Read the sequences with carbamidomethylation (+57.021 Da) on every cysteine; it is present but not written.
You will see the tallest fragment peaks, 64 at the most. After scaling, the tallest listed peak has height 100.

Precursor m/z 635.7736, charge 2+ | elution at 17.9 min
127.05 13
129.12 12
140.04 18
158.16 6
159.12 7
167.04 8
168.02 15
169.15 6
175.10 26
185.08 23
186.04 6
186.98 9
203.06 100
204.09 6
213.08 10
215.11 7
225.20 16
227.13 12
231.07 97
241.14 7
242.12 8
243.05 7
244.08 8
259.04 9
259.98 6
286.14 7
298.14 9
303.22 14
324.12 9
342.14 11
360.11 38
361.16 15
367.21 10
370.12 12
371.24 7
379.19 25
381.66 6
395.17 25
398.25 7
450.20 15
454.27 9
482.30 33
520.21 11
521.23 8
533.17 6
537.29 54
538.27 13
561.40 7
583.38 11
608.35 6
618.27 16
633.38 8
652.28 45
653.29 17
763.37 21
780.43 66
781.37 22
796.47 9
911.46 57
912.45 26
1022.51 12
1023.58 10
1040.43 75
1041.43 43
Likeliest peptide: TEEMQDSFQR, probability 99%
Modified residues: none
Formula: C51H79N15O21S
Error: +2.4 ppm
Share of listed intensity explained: 63%
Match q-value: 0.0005
Measured neutral mass: 1269.533 Da
Explained peaks: 175.10 [y1], 303.22 [y2], 450.20 [y3], 537.29 [y4], 652.28 [y5], 780.43 [y6], 911.46 [y7], 1040.43 [y8], 231.07 [b2], 360.11 [b3], 158.16 [y1-NH3], 286.14 [y2-NH3], 520.21 [y4-NH3], 763.37 [y6-NH3], 381.66 [y6-H2O++], 213.08 [b2-H2O], 342.14 [b3-H2O], 203.06 [a2], 538.27 [y4 iso1], 653.29 [y5 iso1], 781.37 [y6 iso1], 912.45 [y7 iso1], 1041.43 [y8 iso1]

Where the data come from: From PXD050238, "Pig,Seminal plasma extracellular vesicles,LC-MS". Sample: Sus scrofa domesticus. Recorded for this sample: strain: Yorkshire; material: seminal plasma extracellular vesicles; extract: ultracentrifugation-isolated vesicles, urea lysis, FASP trypsin digest. The protease used was trypsin. Instrument used: Orbitrap Fusion. Fragmentation used: HCD. Fragments were measured at unit resolution, so match them within 0.5 m/z.